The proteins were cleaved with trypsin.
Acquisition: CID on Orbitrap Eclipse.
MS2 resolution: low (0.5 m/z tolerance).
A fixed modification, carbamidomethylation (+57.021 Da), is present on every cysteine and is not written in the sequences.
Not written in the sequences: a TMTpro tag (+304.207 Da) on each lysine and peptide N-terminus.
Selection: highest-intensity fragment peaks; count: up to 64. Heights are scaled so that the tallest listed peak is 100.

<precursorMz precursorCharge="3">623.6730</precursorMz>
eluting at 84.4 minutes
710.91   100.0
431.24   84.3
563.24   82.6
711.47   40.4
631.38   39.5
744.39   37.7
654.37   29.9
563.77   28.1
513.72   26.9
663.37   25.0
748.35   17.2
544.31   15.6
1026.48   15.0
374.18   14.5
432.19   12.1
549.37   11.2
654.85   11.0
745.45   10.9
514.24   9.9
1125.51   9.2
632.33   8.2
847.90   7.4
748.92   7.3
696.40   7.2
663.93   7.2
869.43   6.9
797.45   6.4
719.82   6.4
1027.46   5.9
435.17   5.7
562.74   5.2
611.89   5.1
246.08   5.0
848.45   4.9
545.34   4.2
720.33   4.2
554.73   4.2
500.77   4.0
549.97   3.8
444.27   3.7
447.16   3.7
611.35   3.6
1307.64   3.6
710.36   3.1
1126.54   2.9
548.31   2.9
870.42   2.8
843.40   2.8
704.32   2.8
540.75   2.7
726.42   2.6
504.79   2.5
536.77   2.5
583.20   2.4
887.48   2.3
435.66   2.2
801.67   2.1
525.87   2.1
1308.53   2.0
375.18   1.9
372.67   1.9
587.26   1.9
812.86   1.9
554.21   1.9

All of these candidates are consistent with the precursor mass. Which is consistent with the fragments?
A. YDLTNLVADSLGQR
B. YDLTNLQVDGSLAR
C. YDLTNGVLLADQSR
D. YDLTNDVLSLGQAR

D: YDLTNDVLSLGQAR. Ion matches (b and y): 6 for A, 6 for B, 6 for C and 15 for D.

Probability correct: 99%
Peak identities:
ion	m/z
y2	246.08
y3	374.18
y3 M+1	375.18
y4	431.24
y4 M+1	432.19
b6^2	513.72
y10^2	536.77
y5	544.31
y5 M+1	545.34
b7^2	563.24
b2	583.20
y6	631.38
y6 M+1	632.33
b9-18^2	654.37
b9^2	663.37
b3	696.40
b10-18^2	710.91
b10^2	719.82
y7-18	726.42
y7	744.39
y7 M+1	745.45
b11^2	748.35
b4	797.45
y8	843.40
b13^2	847.90
b6	1026.48
b6 M+1	1027.46
b7	1125.51
b7 M+1	1126.54
b9-18	1307.64
b9-18 M+1	1308.53